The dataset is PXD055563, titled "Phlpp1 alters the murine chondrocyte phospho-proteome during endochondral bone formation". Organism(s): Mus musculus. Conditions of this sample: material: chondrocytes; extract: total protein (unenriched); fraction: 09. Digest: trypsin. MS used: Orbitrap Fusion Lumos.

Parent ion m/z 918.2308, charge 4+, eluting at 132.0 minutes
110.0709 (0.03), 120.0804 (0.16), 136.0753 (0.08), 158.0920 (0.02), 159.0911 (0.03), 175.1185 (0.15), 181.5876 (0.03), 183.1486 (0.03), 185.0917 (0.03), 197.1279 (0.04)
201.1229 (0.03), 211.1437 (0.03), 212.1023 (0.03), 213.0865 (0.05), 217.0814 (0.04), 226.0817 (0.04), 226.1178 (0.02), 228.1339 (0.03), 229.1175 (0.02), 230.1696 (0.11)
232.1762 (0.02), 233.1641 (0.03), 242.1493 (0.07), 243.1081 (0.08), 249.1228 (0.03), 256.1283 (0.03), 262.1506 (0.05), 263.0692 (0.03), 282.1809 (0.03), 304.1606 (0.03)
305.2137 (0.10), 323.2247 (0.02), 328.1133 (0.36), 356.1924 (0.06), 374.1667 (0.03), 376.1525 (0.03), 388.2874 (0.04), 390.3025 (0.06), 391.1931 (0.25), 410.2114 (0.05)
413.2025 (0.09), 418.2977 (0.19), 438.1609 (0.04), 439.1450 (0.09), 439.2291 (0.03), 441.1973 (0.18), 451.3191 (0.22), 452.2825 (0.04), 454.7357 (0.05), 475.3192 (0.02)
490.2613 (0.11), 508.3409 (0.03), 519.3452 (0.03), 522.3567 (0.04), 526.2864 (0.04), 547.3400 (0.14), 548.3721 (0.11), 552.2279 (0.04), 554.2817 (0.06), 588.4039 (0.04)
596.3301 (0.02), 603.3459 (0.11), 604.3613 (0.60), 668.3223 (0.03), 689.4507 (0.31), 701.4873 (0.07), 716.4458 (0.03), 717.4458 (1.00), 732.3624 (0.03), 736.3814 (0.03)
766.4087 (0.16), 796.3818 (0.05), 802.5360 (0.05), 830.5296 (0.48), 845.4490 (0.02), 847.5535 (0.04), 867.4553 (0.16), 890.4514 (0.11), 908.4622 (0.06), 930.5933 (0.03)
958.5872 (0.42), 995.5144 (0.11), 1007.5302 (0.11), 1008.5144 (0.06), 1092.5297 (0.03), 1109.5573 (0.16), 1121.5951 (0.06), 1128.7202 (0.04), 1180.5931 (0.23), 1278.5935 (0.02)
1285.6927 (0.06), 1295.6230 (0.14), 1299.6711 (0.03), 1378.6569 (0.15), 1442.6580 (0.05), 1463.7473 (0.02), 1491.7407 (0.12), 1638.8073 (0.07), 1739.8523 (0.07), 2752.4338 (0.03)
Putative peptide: [+304.2071]-LEGLIQPDDLINQLTFIM[+15.9949]DANQTYLVSER - 0.99
Modifications: a TMTpro tag on the N-terminus and oxidation on M18 | Theoretical neutral mass: 3668.8932 Da | Source protein: FAS-associated factor 2 (Faf2, Q3TDN2) | Residues: 249-277 | Taxon: Mus musculus | Measured neutral mass: 3668.894 Da | Stretches of unproven order: P7-D9, L10-I17
Matched peaks:
* 717.4458 = b4
* 604.3613 = b3
* 830.5296 = b5
* 958.5872 = b6
* 328.1133 = internal-PDD
* 689.4507 = a4
* 391.1931 = y3
* 1180.5931 = y10
* 418.2977 = b1
* 441.1973 = internal-PDDL
* 766.4087 = y6
* 1109.5573 = y9
* 120.0804 = F immonium
* 867.4553 = y7
* 1378.6569 = y12-CH4SO
* 175.1185 = y1
* 547.3400 = b2
* 1295.6230 = y11
* 1491.7407 = y13-CH4SO
* 603.3459 = y5
* 490.2613 = y4
* 995.5144 = y8
* 305.2137 = intact tag
* 243.1081 = internal-NQ
* 136.0753 = Y immonium
* 242.1493 = internal-IQ
* 1739.8523 = y15-CH4SO
* 1638.8073 = y14-CH4SO
* 390.3025 = a1
* 1285.6927 = b9
* 356.1924 = internal-INQ
* 554.2817 = internal-PDDLI
* 213.0865 = internal-PD
* 802.5360 = a5
* 1442.6580 = y12
* 452.2825 = internal-LIQP
* 217.0814 = internal-SE
* 930.5933 = a6
* 228.1339 = internal-IN
* 201.1229 = internal-DL-CO
* 263.0692 = internal-M[+15.9949]D
* 519.3452 = a2
* 668.3223 = internal-PDDLIN
* 249.1228 = internal-TF
* 304.1606 = y2
* 1092.5297 = y9-NH3
* 185.0917 = internal-PD-CO
* 374.1667 = y3-NH3
* 376.1525 = internal-IM[+15.9949]D
* 229.1175 = internal-DL
* 158.0920 = y1-NH3
* 226.1178 = internal-QP
* 1278.5935 = y11-NH3